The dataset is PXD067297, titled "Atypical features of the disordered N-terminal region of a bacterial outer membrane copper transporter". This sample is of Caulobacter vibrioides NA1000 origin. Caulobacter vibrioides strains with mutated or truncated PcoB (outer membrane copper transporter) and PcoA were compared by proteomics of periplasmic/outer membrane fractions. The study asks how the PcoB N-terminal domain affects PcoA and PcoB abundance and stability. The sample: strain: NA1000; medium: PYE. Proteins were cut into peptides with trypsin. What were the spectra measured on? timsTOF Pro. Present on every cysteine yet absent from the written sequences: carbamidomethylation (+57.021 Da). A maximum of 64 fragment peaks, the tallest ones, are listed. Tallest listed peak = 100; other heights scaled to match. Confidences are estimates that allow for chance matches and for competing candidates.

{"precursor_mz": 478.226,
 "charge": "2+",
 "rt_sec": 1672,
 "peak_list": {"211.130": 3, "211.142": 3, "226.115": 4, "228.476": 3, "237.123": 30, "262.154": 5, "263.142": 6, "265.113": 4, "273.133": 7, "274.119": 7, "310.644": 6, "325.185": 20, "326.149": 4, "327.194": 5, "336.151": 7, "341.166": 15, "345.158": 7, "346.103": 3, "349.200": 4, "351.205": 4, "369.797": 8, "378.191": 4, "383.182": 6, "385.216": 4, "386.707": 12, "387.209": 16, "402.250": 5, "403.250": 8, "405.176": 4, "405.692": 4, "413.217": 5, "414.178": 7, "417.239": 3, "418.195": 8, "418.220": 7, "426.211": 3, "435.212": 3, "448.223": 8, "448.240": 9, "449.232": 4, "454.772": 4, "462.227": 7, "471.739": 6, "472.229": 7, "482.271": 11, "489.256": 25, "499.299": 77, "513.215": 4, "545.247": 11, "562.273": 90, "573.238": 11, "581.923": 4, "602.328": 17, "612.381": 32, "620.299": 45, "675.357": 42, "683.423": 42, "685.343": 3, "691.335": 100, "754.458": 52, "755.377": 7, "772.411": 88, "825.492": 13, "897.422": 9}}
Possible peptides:
1. TYAMAGWR | almost certain, 98%
PTMs: none
Calculated mass: 954.4382 Da
Explained intensity: 22%
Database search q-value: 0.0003
Precursor neutral mass: 954.437 Da
Marked peaks:
418.220 y3
489.256 y4
620.299 y5
691.335 y6
336.151 b3
472.229 y4-NH3
237.123 a2
Further peaks fit a co-eluting peptide: MAAALPQVR, 2+, precursor 478.77. Ions: b4 345.158, y4 499.299, y5 612.381, y6 683.423, y7 754.458, y8 825.492